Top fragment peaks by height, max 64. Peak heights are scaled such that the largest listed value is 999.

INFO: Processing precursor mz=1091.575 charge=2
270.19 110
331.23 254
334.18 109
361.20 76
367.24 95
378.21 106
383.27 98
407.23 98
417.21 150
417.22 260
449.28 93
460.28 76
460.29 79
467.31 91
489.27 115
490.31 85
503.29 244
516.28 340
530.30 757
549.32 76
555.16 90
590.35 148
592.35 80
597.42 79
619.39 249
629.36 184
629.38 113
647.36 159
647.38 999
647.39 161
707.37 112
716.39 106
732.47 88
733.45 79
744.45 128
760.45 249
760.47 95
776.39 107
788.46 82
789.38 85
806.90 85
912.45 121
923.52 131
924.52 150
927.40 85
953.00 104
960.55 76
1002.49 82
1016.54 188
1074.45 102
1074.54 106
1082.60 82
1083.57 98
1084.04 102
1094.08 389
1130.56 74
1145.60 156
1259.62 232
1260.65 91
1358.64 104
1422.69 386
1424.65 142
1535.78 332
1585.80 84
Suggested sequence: GIYTIVLYDQNNTNIEALK - 90%
Modified residues: none
Calculated monoisotopic mass: 2181.1317 Da
Backbone bonds with an ion: 8 of 18
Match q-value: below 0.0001
Taxon: Chryseobacterium nematophagum
Neutral mass: 2181.135 Da
Order not shown by the fragments: G1-Y3, T4-V6, D9-Q10, T13-I15, A17-K19
Peak labels:
270.19 110 = unknown
331.23 254 = y3
334.18 109 = b3
361.20 76 = unknown
367.24 95 = unknown
378.21 106 = internal-IYT
383.27 98 = unknown
407.23 98 = unknown
417.21 150 = unknown
417.22 260 = b4-H2O
449.28 93 = unknown
460.28 76 = y4
460.29 79 = unknown
467.31 91 = unknown
489.27 115 = unknown
490.31 85 = unknown
503.29 244 = unknown
516.28 340 = unknown
530.30 757 = b5-H2O
549.32 76 = unknown
555.16 90 = unknown
590.35 148 = unknown
592.35 80 = unknown
597.42 79 = unknown
619.39 249 = unknown
629.36 184 = b6-H2O
629.38 113 = unknown
647.36 159 = unknown
647.38 999 = b6
647.39 161 = unknown
707.37 112 = unknown
716.39 106 = unknown
732.47 88 = a7
733.45 79 = unknown
744.45 128 = unknown
760.45 249 = b7
760.47 95 = unknown
776.39 107 = unknown
788.46 82 = y7
789.38 85 = unknown
806.90 85 = unknown
912.45 121 = unknown
923.52 131 = b8
924.52 150 = b8 isotope
927.40 85 = unknown
953.00 104 = unknown
960.55 76 = unknown
1002.49 82 = unknown
1016.54 188 = y9
1074.45 102 = unknown
1074.54 106 = unknown
1082.60 82 = unknown
1083.57 98 = unknown
1084.04 102 = unknown
1094.08 389 = unknown
1130.56 74 = unknown
1145.60 156 = unknown
1259.62 232 = y11
1260.65 91 = unknown
1358.64 104 = unknown
1422.69 386 = y12
1424.65 142 = unknown
1535.78 332 = y13
1585.80 84 = unknown

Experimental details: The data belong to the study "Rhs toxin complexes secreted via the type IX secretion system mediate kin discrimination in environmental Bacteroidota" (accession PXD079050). In terms of species, the sample is from Chryseobacterium nematophagum. Overnight culture supernatants were filtered and proteins precipitated with TCA, then digested with trypsin by FASP. Peptides were run by nanoLC on a C18 Aurora column coupled to a timsTOF HT in DDA-PASEF mode. The sample: material: culture supernatant (secreted proteins); genotype: wild type; time: overnight culture; extract: TCA precipitation. Enzymatic digestion was performed using trypsin. Note that the instrument was timsTOF HT.